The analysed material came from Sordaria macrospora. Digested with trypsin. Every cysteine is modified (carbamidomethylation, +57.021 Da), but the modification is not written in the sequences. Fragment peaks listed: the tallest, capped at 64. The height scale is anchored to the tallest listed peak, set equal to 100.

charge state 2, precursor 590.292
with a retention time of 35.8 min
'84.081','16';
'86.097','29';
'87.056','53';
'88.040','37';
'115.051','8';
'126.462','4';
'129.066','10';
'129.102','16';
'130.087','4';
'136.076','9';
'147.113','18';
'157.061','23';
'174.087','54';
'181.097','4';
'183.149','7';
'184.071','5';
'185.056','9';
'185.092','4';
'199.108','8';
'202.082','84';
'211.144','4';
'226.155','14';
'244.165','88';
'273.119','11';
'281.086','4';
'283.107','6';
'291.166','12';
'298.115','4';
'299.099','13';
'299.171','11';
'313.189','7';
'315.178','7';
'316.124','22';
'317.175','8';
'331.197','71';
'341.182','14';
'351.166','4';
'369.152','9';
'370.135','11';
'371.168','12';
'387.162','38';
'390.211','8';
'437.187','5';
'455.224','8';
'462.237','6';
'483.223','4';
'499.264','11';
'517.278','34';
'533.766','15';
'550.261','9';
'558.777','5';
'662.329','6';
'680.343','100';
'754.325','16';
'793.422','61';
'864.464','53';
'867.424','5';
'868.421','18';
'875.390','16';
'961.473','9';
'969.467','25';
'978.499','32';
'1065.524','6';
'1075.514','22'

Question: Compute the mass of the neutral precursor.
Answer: M = (m/z − 1.00728) × 2 = 1178.569 Da.

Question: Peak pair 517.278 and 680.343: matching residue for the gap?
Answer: Gap: 163.065 | Match: tyrosine (Y) | Residue mass: 163.063

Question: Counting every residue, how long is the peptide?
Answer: Number of residues: 10.

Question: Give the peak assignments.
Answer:
| m/z | ion |
|---|---|
| 147.11 | y1 +K |
| 244.17 | y2 +P |
| 331.20 | y3 +S |
| 517.28 | y4 +W |
| 680.34 | y5 +Y |
| 793.42 | y6 +I |
| 864.46 | y7 +A |
| 978.50 | y8 +N |
| 1065.52 | y9 +S |
| 202.08 | b2 +NS |
| 316.12 | b3 +N |
| 387.16 | b4 +A |
| 129.10 | y1-H2O |
| 130.09 | y1-NH3 |
| 226.16 | y2-H2O |
| 313.19 | y3-H2O |
| 499.26 | y4-H2O |
| 662.33 | y5-H2O |
| 961.47 | y8-NH3 |
| 184.07 | b2-H2O |
| 185.06 | b2-NH3 |
| 298.12 | b3-H2O |
| 299.10 | b3-NH3 |
| 369.15 | b4-H2O |
| 370.14 | b4-NH3 |
| 483.22 | b5-NH3 |
| 87.06 | a1 |
| 174.09 | a2 |
| 185.09 | int(SP) |
| 273.12 | int(SNA) |
| 299.17 | int(NAI) |
| 371.17 | int(WSP) |
| 462.24 | int(NAIY) |
| 550.26 | int(IYWS) |
| 84.08 | immonium K-NH3 |
| 86.10 | immonium L/I |
| 136.08 | immonium Y |

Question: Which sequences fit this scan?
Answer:
  NSNAIYWSPK - confident

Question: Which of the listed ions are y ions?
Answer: y1, y2, y3, y4, y5, y6, y7, y8 and y9.

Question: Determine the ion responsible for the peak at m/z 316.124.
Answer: The identity of the m/z 316.124 peak is b3: the first 3 residues (NSN), charge 1+.